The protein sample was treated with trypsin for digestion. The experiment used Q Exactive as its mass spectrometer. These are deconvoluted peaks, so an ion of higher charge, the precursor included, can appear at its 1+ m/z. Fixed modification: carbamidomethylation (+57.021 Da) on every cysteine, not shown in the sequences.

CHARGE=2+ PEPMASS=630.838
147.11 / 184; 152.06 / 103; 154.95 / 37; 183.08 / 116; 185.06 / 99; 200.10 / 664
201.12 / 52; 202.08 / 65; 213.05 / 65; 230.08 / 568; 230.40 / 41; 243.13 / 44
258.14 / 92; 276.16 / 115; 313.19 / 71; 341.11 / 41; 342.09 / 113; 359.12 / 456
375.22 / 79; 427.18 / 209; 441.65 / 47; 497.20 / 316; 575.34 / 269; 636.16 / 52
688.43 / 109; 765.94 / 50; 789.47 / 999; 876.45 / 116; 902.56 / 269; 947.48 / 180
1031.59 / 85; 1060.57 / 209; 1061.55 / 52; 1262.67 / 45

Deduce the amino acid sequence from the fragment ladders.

The precursor has m/z 630.838 and charge 2+, which gives a neutral mass of 1259.661 Da.

The y series is read from the C-terminus and starts from water plus a proton (19.018):
y1 147.11: +128.09 = K
y2 276.16: +129.05 = E
y3 375.22: +99.06 = V
y5 575.34: +200.12 = possibly L/I + S, or T + V
y6 688.43: +113.09 = L/I
y7 789.47: +101.04 = T
y8 902.56: +113.09 = L/I
y9 1031.59: +129.03 = E
From the last y ion to the intact peptide (MH+): 229.08 = possibly D + N

b series from the N-terminal end, starting value H+ (1.007):
b2 230.08: +229.07 = possibly D + N
b3 359.12: +129.04 = E

What the steps support is [229.07 Da]ELTL[200.12 Da]VEK; they leave the rest open. Mass does not tell L from I, so L stands for either.

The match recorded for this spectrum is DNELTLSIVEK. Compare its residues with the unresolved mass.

The gap of 229.07 is DN, calculated 229.070.
The gap of 200.12 is SI, calculated 200.116.
Calculated mass 1259.661 Da; observed 1259.661 Da.

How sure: secure, 99%
Identified fragments:
147.11  y1
201.12  LS internal
202.08  a2
213.05  b2-NH3
230.08  b2
243.13  EL internal
258.14  y2-H2O
276.16  y2
341.11  b3-H2O
342.09  b3-NH3
359.12  b3
375.22  y3
575.34  y5
688.43  y6
789.47  y7
902.56  y8
1031.59  y9